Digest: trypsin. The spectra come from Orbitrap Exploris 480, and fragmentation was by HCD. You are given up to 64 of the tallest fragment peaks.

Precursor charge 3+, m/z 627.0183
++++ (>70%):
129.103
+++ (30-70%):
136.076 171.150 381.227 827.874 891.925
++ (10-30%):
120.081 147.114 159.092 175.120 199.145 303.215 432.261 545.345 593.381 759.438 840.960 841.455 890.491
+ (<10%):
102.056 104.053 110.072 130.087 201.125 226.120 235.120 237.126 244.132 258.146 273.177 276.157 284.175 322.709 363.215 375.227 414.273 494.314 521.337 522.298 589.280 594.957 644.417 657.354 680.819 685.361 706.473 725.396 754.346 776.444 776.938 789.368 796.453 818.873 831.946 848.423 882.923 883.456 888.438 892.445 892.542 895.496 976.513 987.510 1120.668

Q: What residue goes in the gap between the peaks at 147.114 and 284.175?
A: Difference 137.061, in line with histidine (H) (residue mass 137.059).

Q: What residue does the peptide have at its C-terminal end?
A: It is lysine (K).

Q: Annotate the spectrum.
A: 129.10 y1-H2O+, 171.15 a2+, 381.23 y3+, 199.15 b2+, 841.46 y14++ M+1, 840.96 y14++, 159.09 imm. W, 593.38 y5+, 890.49 y15++, 147.11 y1+, 494.31 y4+, 706.47 y6+, 110.07 imm. H, 987.51 b9+, 831.95 y14-H2O++, 888.44 b8+, 892.54 y7+, 776.44 y13++, 130.09 y1-NH3+, 284.18 y2+, 363.22 y3-H2O+, 1120.67 y9+, 102.06 imm. E

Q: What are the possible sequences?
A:
- VVESTDKEVWLVLPHK, 0.99

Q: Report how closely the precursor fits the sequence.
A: Error +4.2 ppm vs. calculated m/z 627.0156.

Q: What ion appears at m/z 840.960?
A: The signal at m/z 840.960 is annotated y14++: the last 14 residues (ESTDKEVWLVLPHK), charge 2+.